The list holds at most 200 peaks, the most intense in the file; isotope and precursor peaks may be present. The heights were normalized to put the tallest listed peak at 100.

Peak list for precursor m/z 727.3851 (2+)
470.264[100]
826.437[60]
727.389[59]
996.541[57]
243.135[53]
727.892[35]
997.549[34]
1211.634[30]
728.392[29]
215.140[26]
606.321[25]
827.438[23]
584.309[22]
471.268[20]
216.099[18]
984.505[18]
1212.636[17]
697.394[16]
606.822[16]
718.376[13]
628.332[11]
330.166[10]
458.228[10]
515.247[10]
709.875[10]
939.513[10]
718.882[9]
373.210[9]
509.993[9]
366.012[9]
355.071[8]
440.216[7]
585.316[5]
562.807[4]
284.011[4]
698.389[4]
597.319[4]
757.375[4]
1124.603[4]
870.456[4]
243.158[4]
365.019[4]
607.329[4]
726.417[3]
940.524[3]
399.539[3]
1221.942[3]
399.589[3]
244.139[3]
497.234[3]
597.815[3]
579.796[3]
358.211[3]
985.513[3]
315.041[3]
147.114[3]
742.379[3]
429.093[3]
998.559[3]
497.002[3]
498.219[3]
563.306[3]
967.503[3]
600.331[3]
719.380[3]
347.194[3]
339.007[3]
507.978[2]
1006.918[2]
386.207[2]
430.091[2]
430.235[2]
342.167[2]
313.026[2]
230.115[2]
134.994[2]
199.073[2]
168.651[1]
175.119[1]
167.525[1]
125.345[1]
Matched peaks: y_1 at 147.114; y_3 at 373.210; y_4 at 470.264; y_5 at 584.309; y_6 at 697.394; y_7 at 826.437; y_8 at 939.513; y_9 at 996.541; y_10 at 1124.603; y_10++ at 562.807; y_11 at 1211.634; y_11++ at 606.321; b_2 at 243.135; b_3 at 330.166; b_4 at 458.228; b_5 at 515.247; b_6 at 628.332; b_7 at 757.375; b_8 at 870.456; b_9 at 984.505; y_11-H2O++ at 597.319; b_4-H2O at 440.216; b_5-H2O at 497.234; b_5-NH3 at 498.219; a_2 at 215.140; a_4 at 430.235; precursor-H2O++ at 718.376; precursor++ at 727.389; internal SQ at 216.099; internal SQGI at 386.207; b_2 M+1 at 244.139; y_4 M+1 at 471.268; y_10++ M+1 at 563.306; y_5 M+1 at 585.316; y_11++ M+1 at 606.822; y_11++ M+2 at 607.329; precursor-H2O++ M+1 at 718.882; precursor-H2O++ M+2 at 719.380; precursor++ M+1 at 727.892; precursor++ M+2 at 728.392; y_7 M+1 at 827.438; y_8 M+1 at 940.524; b_9 M+1 at 985.513; y_9 M+1 at 997.549; y_9 M+2 at 998.559; y_11 M+1 at 1212.636
Assignment: LESQGIELNPPEK
Confidence: 0.99
Elemental formula: C63H104N16O23
Precursor mass error: +6.6 ppm
Matched intensity: 87%
From protein: EF-hand domain-containing protein 1 (EFHC1, Q5JVL4)
Order not fixed by the main ion series: L1-E2, P11-E12

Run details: Species sampled: Homo sapiens. MS/MS fragmentation: HCD.